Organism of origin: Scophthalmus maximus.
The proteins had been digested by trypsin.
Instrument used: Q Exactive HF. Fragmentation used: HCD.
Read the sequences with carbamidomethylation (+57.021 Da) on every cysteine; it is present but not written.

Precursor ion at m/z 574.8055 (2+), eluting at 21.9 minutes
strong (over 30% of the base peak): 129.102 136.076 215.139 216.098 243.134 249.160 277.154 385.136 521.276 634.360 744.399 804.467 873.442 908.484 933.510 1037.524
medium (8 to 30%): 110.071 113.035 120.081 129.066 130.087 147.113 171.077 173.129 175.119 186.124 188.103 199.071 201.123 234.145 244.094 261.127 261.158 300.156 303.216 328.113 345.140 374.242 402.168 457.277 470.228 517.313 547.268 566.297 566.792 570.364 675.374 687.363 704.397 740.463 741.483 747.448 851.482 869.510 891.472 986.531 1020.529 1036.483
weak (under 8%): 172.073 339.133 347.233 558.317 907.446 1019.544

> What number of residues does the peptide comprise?
Number of residues: 10.

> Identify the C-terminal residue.
That is lysine (K).

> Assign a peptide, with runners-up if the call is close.
TNEGIIM(ox)INK
Confidence: high, 99%
Alternative assignments: nothing close

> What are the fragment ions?
ion	m/z
y1-H2O	129.102
y1-NH3	130.087
y1	147.113
a2	188.103
b2-NH3	199.071
b2	216.098
y2	261.158
int(EGI)	300.156
b3-NH3	328.113
b3	345.140
y3	374.242
b4-NH3	385.136
b4	402.168
y4-CH4SO	457.277
y4	521.276
precursor-NH3++	566.297
y5-CH4SO	570.364
y5	634.360
y7-CH4SO	740.463
y6	747.448
y7	804.467
y8-CH4SO	869.510
y8	933.510